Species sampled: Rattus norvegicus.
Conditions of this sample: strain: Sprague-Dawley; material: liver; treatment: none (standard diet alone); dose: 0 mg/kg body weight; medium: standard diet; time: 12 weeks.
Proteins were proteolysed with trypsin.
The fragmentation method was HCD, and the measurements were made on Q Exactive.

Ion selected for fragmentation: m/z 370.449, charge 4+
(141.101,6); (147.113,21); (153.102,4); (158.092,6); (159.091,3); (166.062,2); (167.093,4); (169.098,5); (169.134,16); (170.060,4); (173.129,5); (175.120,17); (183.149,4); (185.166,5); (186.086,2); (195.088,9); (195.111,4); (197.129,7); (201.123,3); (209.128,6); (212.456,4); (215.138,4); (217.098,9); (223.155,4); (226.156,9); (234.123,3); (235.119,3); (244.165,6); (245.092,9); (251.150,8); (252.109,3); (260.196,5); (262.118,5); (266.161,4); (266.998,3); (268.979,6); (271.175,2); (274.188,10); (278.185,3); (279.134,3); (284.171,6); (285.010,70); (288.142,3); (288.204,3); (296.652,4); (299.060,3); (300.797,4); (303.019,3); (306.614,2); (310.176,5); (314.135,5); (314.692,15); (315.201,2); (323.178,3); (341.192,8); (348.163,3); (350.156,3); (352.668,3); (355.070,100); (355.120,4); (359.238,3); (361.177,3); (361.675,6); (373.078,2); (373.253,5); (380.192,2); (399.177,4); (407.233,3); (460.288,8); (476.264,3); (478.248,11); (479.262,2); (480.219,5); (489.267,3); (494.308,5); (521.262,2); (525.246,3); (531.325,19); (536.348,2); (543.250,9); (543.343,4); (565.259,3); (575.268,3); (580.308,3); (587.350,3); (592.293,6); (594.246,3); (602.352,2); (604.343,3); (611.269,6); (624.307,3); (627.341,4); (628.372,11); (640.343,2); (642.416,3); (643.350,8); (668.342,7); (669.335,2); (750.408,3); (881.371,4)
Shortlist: {"KPPPDGHYVDVVR": "highly likely, 90%"}
Monoisotopic mass: 1477.7678 Da
Intensity explained: 10%
Measured neutral mass: 1477.767 Da
Peak identities:
175.120 → y1
274.188 → y2
226.156 → b2
158.092 → y1-NH3
209.128 → b2-NH3
373.253 → y3
153.102 → b3-H2O++
296.652 → b6++
750.408 → y6
587.350 → y5
288.142 → b6-NH3++
521.262 → y9-H2O++